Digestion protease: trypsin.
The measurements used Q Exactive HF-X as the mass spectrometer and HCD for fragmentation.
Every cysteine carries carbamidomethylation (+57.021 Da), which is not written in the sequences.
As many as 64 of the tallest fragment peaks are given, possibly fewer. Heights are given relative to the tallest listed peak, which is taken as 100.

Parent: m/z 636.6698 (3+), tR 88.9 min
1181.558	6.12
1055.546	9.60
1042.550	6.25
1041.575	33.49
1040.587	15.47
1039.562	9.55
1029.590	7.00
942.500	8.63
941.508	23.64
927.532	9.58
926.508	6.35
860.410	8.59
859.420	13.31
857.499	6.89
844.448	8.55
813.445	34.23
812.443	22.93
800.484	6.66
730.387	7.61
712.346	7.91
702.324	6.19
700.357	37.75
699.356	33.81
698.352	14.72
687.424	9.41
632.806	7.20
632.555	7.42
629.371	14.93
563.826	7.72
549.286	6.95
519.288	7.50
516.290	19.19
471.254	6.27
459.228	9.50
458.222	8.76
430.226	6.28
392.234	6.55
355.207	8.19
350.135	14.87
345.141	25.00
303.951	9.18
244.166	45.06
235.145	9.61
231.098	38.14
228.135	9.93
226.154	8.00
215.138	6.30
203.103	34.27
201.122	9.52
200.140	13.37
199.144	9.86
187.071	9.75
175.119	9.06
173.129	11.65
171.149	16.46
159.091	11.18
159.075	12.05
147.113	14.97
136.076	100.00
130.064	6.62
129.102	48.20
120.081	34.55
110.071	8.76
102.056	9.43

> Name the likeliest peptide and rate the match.
DAYVYLKNPPQDFLPK
ID confidence: near certain, 99%

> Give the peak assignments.
y1 147.113 | y2 244.166 | y7 844.448 | y8 941.508 | y8^2+ 471.254 | y9 1055.546 | b2 187.071 | b3 350.135 | y1-H2O 129.102 | y2-H2O 226.154 | a2 159.075 | int(PPQDFL) 698.352 | imm(F) 120.081 | imm(Y) 136.076